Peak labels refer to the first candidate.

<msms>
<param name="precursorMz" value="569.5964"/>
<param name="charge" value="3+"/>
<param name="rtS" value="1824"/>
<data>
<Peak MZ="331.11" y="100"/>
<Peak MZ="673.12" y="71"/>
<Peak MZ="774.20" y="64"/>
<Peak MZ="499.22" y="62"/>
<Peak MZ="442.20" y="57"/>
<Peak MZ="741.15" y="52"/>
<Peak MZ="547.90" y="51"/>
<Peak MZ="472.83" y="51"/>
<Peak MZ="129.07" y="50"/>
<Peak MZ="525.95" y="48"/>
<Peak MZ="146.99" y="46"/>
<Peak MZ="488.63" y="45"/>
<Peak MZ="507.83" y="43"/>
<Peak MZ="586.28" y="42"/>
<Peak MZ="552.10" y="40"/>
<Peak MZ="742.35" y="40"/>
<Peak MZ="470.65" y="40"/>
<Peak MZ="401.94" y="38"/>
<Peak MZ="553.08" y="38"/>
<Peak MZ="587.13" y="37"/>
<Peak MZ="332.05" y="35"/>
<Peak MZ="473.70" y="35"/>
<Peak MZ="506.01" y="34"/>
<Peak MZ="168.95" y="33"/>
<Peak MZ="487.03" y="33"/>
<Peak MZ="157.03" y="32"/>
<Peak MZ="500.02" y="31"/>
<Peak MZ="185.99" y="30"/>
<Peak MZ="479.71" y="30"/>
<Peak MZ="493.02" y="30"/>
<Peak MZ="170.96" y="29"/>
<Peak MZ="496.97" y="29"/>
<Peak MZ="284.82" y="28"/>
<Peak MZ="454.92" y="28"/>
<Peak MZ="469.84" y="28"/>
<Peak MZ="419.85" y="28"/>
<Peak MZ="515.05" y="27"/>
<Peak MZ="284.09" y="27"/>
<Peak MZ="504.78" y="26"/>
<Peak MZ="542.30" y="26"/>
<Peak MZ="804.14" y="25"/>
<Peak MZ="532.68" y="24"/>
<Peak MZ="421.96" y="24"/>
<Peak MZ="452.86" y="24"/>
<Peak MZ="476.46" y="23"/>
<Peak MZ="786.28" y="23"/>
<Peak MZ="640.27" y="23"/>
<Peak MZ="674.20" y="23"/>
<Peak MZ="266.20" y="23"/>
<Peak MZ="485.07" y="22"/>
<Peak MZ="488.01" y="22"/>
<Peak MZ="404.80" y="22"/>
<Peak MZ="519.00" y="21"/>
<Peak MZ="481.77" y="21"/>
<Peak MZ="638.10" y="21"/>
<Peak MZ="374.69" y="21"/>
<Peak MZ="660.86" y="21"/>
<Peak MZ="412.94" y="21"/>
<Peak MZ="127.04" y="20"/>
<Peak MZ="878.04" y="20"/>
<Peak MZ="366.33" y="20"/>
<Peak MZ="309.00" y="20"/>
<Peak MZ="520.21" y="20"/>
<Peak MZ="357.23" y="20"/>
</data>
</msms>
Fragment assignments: y1 = 146.99 | y3 = 331.11 | y4 = 401.94 | y5 = 499.22 | y6 = 586.28 | y7 = 673.12 | y8 = 774.20 | b2 = 185.99 | b8 = 804.14 | b3^2 or y1-H2O = 129.07 | y7 iso1 = 674.20
Peptide call: GKAESSEDETSSPAPSK
Assignment confidence: secure, 99%
Competing matches: n/a
Modified residues: none
Chemical formula: C68H111N19O32
Mass error: +1.8 ppm
Share of listed intensity explained: 26%
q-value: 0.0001
Protein match: Rab-interacting lysosomal protein (RILP, Q96NA2)
Organism: Homo sapiens
Neutral mass: 1705.767 Da

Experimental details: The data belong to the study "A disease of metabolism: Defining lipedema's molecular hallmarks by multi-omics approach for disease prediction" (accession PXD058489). Organism: Homo sapiens. Sample details: run type: fraction series; material: subcutaneous adipose tissue; fraction: gel slice 1. The sample was digested using trypsin. For these measurements the instrument was Orbitrap Fusion Lumos. Fragment masses are of low resolution, good to about 0.5 m/z.